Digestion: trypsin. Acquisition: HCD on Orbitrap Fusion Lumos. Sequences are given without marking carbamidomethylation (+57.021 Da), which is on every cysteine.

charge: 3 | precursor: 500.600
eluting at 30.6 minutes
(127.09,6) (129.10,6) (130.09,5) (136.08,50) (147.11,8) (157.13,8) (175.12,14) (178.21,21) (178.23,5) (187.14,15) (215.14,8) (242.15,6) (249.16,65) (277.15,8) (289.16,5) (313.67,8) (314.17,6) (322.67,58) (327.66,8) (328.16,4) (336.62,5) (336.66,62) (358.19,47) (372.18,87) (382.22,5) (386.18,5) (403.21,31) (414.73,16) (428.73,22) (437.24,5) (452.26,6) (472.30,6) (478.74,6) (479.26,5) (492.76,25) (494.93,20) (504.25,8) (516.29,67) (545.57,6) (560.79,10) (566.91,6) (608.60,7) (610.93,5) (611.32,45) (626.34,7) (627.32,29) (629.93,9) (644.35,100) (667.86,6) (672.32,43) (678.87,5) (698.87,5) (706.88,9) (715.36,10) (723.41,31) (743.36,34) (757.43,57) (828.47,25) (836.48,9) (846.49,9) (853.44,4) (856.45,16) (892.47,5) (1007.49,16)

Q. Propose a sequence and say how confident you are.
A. SGFRSHALQLNNR - secure

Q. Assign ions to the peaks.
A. 175.12 (y1+) | 242.15 (int(LQ)) | 289.16 (y2+) | 314.17 (y5-NH3++) | 327.66 (b6-H2O++) | 336.66 (b6++) | 372.18 (b7++) | 386.18 (y3-NH3+) | 403.21 (y3+) | 428.73 (b8++) | 492.76 (b9++) | 494.93 (precursor-NH3+++) | 516.29 (y4+) | 627.32 (y5-NH3+) | 644.35 (y5+) | 672.32 (b6+) | 706.88 (y12++) | 715.36 (a7+) | 743.36 (b7+) | 757.43 (y6+) | 828.47 (y7+) | 856.45 (b8+)

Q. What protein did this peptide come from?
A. Complement C4-B preproprotein (C4B, H9YW54), residues 1337 to 1349 (other genes whose proteins hold it: 3).